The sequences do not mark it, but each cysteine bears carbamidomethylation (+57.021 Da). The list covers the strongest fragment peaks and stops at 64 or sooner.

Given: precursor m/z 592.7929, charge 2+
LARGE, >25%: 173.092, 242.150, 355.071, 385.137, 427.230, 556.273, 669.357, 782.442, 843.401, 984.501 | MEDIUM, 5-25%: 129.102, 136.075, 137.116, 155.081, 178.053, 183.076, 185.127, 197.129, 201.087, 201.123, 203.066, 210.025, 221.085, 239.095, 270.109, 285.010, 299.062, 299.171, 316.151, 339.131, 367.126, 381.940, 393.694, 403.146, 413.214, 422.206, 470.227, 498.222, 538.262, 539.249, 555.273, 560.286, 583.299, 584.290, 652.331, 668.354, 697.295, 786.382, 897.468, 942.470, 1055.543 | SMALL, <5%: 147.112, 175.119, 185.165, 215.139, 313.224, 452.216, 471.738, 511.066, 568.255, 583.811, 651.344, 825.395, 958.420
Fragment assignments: 185.127 [y1] | 299.171 [y2] | 427.230 [y3] | 556.273 [y4] | 669.357 [y5] | 782.442 [y6] | 897.468 [y7] | 984.501 [y8] | 1055.543 [y9] | 201.087 [b2] | 403.146 [b4] | 538.262 [y4-18] | 539.249 [y4-17] | 651.344 [y5-18] | 652.331 [y5-17] | 183.076 [b2-18] | 270.109 [b3-18] | 385.137 [b4-18] | 498.222 [b5-18] | 173.092 [a2] | 203.066 [SD internal] | 316.151 [SDL internal]
Ranking:
#1 EASDLLEQNR[Label:13C(6)15N(4)] 0.99
Modified residues: a heavy SILAC label on R10; Elemental formula: C41[13C]6H79N11[15N]4O20; Theoretical neutral mass: 1183.5708 Da; Error: +0.3 ppm; Explained intensity: 53%; Cleavages seen: 9 of 9; Protein: Myosin phosphatase Rho-interacting protein (MPRIP, Q6WCQ1); Position in protein: 689-698; Precursor neutral mass: 1183.571 Da

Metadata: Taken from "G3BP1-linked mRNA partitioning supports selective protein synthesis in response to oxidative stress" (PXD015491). Sample species: Homo sapiens. The sample: strain: PC-3; material: cells; extract: streptavidin pull-down of APEX-biotinylated proteins; silac mix: light empty-vector APEX control and heavy APEX-G3BP1. The digest was prepared with trypsin. Fragmentation: HCD; instrument: Orbitrap Fusion Lumos.